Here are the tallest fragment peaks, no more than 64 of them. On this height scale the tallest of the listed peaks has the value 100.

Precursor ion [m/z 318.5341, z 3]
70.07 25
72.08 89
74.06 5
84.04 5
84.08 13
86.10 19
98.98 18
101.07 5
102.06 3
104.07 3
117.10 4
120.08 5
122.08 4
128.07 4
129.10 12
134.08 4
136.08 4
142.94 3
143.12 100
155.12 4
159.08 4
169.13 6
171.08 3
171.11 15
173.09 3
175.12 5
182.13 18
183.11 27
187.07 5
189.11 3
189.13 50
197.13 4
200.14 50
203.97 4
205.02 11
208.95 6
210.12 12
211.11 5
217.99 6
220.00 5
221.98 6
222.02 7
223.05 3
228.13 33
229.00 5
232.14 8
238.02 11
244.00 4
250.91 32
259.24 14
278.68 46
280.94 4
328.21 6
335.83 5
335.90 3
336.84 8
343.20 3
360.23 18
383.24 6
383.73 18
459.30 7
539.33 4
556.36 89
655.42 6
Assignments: y1 +R (175.12); y2 +G (232.14); y3 +K (360.23); y4 +V (459.30); y5 +P (556.36); y5++ (278.68); y6 +V (655.42); y6++ (328.21); b2 +AV (171.11); y3-NH3 (343.20); y5-NH3 (539.33); y7-NH3++ (383.73); a2 (143.12); int. VP-CO (169.13); int. VP (197.13); int. VQ-CO (200.14); int. VQ (228.13); imm. P (70.07); imm. V (72.08); imm. Q-NH3 (84.04); imm. K-NH3 (84.08); imm. Q (101.07)
Interpretation: AVQVPVKGR
Conf.: 0.99
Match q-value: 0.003; Protein's organism: Homo sapiens

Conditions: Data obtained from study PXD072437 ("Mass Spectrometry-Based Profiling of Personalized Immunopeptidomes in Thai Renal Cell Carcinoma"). Sample species: Homo sapiens. Sample conditions: material: kidney tumour tissue; clinical group: renal cell carcinoma; extract: HLA class I immunopeptides (W6/32 immunoprecipitation); fraction: 10. Protease digestion: not performed. Data were collected on Q Exactive HF.